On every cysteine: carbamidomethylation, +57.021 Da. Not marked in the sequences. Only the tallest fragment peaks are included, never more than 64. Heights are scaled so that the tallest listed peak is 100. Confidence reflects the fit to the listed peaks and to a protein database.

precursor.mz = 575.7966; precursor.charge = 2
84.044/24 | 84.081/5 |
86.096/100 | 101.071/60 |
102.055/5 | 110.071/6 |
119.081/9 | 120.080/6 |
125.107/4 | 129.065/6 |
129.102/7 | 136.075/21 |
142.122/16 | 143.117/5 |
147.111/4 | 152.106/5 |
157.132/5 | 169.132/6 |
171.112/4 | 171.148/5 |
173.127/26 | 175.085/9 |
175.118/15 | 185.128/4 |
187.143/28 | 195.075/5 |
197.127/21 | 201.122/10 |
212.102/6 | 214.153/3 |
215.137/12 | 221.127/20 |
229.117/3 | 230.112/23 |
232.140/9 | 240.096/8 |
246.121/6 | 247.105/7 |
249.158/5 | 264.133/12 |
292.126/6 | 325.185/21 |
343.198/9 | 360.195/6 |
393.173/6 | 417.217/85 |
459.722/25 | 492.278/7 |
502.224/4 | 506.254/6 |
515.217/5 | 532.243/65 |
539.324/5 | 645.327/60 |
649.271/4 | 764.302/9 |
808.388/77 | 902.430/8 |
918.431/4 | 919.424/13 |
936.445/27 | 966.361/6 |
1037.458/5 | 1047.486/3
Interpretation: LTQYIDGQGR, probability 0.90
Elemental formula: C49H79N15O17; Error: +0.7 ppm; Intensity explained: 76%; Neutral mass: 1149.579 Da; Order taken from the database: L1-T2
Ions assigned: 175.118 -> y1 | 232.140 -> y2 | 360.195 -> y3 | 417.217 -> y4 | 532.243 -> y5 | 645.327 -> y6 | 808.388 -> y7 | 936.445 -> y8 | 215.137 -> b2 | 343.198 -> b3 | 506.254 -> b4 | 515.217 -> y5-NH3 | 918.431 -> y8-H2O | 919.424 -> y8-NH3 | 459.722 -> y8-H2O^2 | 197.127 -> b2-H2O | 325.185 -> b3-H2O | 187.143 -> a2 | 201.122 -> internal-ID-CO | 212.102 -> internal-TQ-H2O | 229.117 -> internal-ID | 230.112 -> internal-TQ | 264.133 -> internal-QY-CO | 292.126 -> internal-QY | 393.173 -> internal-TQY | 84.044 -> Q-NH3 immonium | 86.096 -> L/I immonium | 101.071 -> Q immonium | 136.075 -> Y immonium

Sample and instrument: Sample source (organism): Mus musculus. The sample: treatment: proximity labeling with Lamp1 bait. For digestion, trypsin was used. The measurements used Q Exactive as the mass spectrometer and HCD for fragmentation.